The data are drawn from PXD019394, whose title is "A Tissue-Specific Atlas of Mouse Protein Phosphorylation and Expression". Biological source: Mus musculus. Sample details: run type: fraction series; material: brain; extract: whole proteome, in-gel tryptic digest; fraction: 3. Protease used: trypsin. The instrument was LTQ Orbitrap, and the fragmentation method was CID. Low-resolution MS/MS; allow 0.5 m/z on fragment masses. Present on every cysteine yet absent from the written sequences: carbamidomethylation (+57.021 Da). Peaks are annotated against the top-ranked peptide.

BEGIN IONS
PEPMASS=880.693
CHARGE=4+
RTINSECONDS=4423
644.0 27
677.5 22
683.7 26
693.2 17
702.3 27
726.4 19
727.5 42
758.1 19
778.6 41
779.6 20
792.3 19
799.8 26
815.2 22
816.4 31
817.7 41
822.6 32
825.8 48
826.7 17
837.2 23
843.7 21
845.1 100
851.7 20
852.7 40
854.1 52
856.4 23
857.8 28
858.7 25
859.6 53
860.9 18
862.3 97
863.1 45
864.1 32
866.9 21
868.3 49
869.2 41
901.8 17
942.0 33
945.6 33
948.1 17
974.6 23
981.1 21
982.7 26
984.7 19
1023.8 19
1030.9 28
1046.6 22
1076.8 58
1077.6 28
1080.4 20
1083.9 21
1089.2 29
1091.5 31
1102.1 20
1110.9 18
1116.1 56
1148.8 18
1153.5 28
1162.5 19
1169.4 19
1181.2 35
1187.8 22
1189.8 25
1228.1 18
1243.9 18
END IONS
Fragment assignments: {"b13++": 727.5, "y7+": 816.4, "y20++": 1091.5, "b6+": 702.3}
Best match: SEPQFIQLDSHGNPVSPEDQVSLAQQISDVVR, very likely, 90%
Share of listed intensity explained: 7% | Backbone bonds with an ion: 4 of 31 | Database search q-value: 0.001 | Protein: Roundabout homolog 1 (Robo1, O89026) | Location: 825-856 | Protein's organism: Mus musculus